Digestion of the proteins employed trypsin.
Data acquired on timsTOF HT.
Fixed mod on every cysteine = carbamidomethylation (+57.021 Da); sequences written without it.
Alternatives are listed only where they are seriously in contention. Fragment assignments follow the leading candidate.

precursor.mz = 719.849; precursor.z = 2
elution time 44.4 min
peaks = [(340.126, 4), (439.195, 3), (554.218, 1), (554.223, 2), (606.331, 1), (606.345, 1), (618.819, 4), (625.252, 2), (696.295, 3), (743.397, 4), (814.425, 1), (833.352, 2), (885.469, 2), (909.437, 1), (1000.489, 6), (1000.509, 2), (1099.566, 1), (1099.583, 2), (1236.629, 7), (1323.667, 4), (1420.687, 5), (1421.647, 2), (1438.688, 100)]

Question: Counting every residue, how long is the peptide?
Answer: The peptide has 13 residues.

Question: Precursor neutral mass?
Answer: Result 1437.683 Da; calc: (m/z − 1.00728) × 2.

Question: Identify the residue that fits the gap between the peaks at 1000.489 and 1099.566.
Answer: Observed difference: 99.077. Matching residue: valine (V). Residue mass: 99.068.

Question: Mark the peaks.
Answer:
606.331	y5
743.397	y6 +H
814.425	y7 +A
885.469	y8 +A
1000.489	y9 +D
1099.566	y10 +V
1236.629	y11 +H
618.819	y11++
1323.667	y12 +S
340.126	b3 +DSH
439.195	b4 +V
554.223	b5 +D
625.252	b6 +A
696.295	b7 +A
833.352	b8 +H
1438.688	prec

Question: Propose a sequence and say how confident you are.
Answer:
1) DSHVDAAHFNLGR, confident, 99%

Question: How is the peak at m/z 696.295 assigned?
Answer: The peak at m/z 696.295 is b7: the first 7 residues (DSHVDAA), charge 1+.